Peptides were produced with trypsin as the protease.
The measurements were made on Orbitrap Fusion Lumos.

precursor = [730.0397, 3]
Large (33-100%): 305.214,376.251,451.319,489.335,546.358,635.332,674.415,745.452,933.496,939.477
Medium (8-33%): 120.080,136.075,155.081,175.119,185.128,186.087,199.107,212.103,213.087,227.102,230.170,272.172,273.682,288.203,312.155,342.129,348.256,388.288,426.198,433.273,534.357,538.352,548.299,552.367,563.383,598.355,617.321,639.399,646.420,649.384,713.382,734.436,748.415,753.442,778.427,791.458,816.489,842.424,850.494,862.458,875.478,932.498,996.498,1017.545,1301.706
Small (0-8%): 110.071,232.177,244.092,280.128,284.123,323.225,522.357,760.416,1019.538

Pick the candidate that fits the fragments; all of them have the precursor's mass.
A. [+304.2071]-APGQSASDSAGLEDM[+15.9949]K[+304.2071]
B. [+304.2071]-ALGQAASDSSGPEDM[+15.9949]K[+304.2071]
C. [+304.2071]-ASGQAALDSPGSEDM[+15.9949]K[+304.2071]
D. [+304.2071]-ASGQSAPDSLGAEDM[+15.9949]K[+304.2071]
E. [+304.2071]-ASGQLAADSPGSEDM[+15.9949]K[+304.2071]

Best fit: B
b and y ions matched: 5 for A, 12 for B, 5 for C, 5 for D and 5 for E.

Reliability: secure, 99%
Interpreted peaks: 155.081 is int(GP) | 186.087 is int(GQ) | 199.107 is int(PE-CO) | 227.102 is int(PE) | 284.123 is int(GPE) | 305.214 is cleaved tag | 342.129 is int(PED) | 348.256 is a1 | 376.251 is b1 | 451.319 is y1 | 489.335 is b2 | 534.357 is y2-CH4SO | 546.358 is b3 | 598.355 is y2 | 646.420 is a4 | 649.384 is y3-CH4SO | 674.415 is b4 | 713.382 is y3 | 745.452 is b5 | 778.427 is y4-CH4SO | 816.489 is b6 | 842.424 is y4 | 875.478 is y5-CH4SO | 932.498 is y6-CH4SO | 939.477 is y5 | 996.498 is y6 | 1019.538 is y7-CH4SO